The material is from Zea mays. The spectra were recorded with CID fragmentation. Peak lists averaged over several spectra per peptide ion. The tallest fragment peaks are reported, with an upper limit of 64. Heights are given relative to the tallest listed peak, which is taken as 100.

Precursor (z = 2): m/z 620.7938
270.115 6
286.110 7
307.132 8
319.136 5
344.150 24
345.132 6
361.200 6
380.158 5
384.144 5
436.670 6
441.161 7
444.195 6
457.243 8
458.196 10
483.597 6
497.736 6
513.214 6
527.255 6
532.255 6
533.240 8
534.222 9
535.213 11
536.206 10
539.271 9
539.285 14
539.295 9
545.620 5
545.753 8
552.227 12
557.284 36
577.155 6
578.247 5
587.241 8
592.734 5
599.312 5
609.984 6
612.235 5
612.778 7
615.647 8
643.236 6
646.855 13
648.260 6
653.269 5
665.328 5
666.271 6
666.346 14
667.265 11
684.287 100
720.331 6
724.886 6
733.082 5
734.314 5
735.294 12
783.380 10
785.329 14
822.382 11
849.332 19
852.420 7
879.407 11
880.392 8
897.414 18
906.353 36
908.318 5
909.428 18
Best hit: LVNETPEGGPGGN
ID confidence: very likely, 90%
PTMs: none | Calculated mass: 1239.5731 Da | Bond coverage: 5 of 12 | Order taken from the database: L1-E4, P10-N13
Fragment annotation:
344.150 → y4
458.196 → y6
587.241 → y7
684.287 → y8
785.329 → y9
557.284 → b5
783.380 → b7
897.414 → b9
384.144 → y5-17
441.161 → y6-17
666.271 → y8-18
667.265 → y8-17
539.285 → b5-18
822.382 → b8-18
879.407 → b9-18
880.392 → b9-17
345.132 → internal NET
444.195 → internal VNET